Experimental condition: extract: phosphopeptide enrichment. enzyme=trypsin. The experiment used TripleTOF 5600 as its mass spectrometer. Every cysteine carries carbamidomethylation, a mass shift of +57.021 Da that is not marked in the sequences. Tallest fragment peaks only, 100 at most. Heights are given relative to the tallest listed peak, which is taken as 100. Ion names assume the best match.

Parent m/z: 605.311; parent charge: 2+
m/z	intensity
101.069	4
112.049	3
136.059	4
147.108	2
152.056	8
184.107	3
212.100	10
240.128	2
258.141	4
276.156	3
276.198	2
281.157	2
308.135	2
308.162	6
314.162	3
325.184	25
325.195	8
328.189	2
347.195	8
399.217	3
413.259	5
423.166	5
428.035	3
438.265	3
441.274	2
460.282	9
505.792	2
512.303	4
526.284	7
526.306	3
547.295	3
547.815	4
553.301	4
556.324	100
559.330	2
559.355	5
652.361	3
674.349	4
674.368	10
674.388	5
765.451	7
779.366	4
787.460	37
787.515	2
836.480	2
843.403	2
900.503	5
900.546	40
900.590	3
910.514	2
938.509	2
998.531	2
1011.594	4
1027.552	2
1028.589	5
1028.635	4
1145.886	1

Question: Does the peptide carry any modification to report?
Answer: Yes, the peptide has phosphorylation on T1.

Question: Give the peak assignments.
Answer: 276.156 [y(2) +EK]; 347.195 [y(3) +A]; 460.282 [y(4) +I]; 559.355 [y(5) +V]; 674.368 [y(6) +D]; 787.460 [y(7) +I]; 900.546 [y(8) +L]; 1028.589 [y(9) +Q]; 423.166 [b(3) +T(ph)QL]; 258.141 [y(2)-H2O]; 1011.594 [y(9)-NH3]; 505.792 [y(9)-H2O++]; 212.100 [b(2)-H3PO4]; 325.184 [b(3)-H3PO4]; 553.301 [b(5)-H3PO4]; 652.361 [b(6)-H3PO4]; 765.451 [b(7)-H3PO4]; 836.480 [b(8)-H3PO4]; 556.324 [parent-H3PO4++]; 328.189 [int IDV]; 441.274 [int LIDV]

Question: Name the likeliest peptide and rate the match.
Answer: T(ph)QLIDVIAEK
Probability: 0.99
Runners-up: none found

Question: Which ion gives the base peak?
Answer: m/z 556.324 is identified as parent-H3PO4++, representing the whole peptide after loss of phosphoric acid.

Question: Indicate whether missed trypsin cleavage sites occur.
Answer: No.